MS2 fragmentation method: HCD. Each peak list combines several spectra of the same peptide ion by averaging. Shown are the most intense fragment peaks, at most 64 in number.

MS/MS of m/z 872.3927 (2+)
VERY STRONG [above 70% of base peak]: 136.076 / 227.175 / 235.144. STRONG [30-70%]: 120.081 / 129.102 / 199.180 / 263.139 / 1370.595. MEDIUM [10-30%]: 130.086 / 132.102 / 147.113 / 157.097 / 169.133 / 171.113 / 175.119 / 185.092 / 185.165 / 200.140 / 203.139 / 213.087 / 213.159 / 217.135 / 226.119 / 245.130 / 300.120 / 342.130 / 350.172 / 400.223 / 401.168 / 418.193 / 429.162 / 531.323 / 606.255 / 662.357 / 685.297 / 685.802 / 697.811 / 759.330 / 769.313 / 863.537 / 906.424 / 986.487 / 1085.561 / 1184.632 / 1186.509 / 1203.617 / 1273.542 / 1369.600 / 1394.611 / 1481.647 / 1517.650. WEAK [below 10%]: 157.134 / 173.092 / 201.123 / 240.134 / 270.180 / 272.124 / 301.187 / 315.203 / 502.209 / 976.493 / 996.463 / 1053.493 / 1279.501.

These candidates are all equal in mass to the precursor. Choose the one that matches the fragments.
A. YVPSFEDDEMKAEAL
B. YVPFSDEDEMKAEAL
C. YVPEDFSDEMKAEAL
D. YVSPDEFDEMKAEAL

Option D.

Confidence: 99%
Peak assignments: 235.144 a2, 136.076 imm. Y, 120.081 imm. F, 263.139 b2, 350.172 b3, 203.139 y2, 342.130 internal PDE, 1481.647 y13, 906.424 y8, 1394.611 y12, 300.120 internal SPD, 662.357 y6, 697.811 y12²⁺, 132.102 y1, 245.130 b2-H2O, 429.162 internal SPDE, 400.223 internal KAEA, 272.124 internal AEA, 1053.493 y9